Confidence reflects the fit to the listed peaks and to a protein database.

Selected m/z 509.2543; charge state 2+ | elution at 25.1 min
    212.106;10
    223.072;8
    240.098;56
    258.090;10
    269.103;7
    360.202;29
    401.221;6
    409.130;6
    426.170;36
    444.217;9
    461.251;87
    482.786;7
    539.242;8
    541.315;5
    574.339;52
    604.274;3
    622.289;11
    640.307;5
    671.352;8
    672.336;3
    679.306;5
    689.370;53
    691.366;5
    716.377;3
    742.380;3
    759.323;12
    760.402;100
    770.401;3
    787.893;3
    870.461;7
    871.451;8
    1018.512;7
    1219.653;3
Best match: EQADLTGQR [0.99]
Modifications: none
Calculated monoisotopic mass: 1016.4887 Da
Error: +5.3 ppm
Intensity explained: 74%
Backbone bonds with an ion: 5 of 8
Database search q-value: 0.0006
Precursor neutral mass: 1016.494 Da
Order taken from the database: E1-Q2, G7-R9
Fragment ions: b2-H2O (240.098), y3 (360.202), b4-H2O (426.170), y4 (461.251), y5 (574.339), y6-H2O (671.352), y6-NH3 (672.336), y6 (689.370), y7 (760.402)

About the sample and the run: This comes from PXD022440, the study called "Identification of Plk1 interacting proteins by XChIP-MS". The analysed material came from Xenopus laevis. Sample conditions: material: chromatin immunoprecipitate from sperm nuclei replicated in egg extract; extract: formaldehyde cross-linked chromatin immunoprecipitation, in-gel tryptic digest. Digestion was done with trypsin. Acquisition instrument: TripleTOF 4600.